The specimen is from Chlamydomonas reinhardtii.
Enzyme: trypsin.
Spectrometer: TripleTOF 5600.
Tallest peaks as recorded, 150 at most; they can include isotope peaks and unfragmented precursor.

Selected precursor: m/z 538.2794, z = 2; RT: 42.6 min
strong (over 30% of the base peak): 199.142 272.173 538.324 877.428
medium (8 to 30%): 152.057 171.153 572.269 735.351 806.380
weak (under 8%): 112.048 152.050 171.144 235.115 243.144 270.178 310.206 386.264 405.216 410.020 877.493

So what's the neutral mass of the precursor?
It is 1074.544 Da, since (m/z − 1.00728) × 2 gives that value.

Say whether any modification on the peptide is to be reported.
No modification to report.

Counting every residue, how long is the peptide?
The peptide has 10 residues.

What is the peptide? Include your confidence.
* VVAAYNADPR: 99%

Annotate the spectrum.
199.142 b2+ | 270.178 b3+ | 272.173 y2+ | 405.216 int VAAY | 572.269 y5+ | 735.351 y6+ | 806.380 y7+ | 877.428 y8+

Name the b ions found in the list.
b2 and b3.

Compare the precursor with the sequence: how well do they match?
The expected m/z is 538.2802, making the error -1.4 ppm.

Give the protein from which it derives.
Uncharacterized protein (CHLRE_03g182450v5, A8JH65), residues 124 to 133.

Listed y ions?
y2, y5, y6, y7 and y8.